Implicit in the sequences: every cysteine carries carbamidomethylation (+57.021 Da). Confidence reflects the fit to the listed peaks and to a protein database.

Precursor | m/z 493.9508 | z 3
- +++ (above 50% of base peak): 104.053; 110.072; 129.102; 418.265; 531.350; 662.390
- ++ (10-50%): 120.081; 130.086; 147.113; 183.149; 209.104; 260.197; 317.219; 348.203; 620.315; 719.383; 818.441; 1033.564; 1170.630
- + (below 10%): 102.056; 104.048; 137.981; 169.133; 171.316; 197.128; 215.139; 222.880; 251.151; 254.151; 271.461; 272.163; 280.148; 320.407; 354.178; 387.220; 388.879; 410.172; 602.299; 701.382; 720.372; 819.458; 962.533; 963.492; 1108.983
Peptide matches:
1. VPIHASNVMITGLK, probability 0.99
Elemental formula: C66H114N18O18S | Monoisotopic mass: 1478.8279 Da | Error: +1.8 ppm | Bond coverage: 11 of 13 | Source protein: Large ribosomal subunit protein uL24 (rpl24p, A0A060HGH2) | Residues: 85-98 | Organism: Nitrososphaera viennensis | Order not fixed by the main ion series: V1-P2, S6-N7
Ions assigned:
104.053 M immonium
110.072 H immonium
129.102 y1-H2O
130.086 y1-NH3
147.113 y1
169.133 a2
197.128 b2
209.104 internal HA
215.139 internal IT
251.151 internal IH
260.197 y2
317.219 y3
348.203 internal PIH
418.265 y4
531.350 y5
620.315 internal PIHASN
662.390 y6
719.383 b7
962.533 y9
1033.564 y10
1170.630 y11

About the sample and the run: The sample was taken from Nitrososphaera viennensis EN76. Conditions of this sample: strain: EN76; material: cells; treatment: copper limitation (TETA chelator); time: 13 days; extract: TRIzol protein extract. Digestion: trypsin. Tandem mass spectra were obtained on Q Exactive Plus. Fragments with a clear isotope pattern were recalculated as singly charged ions.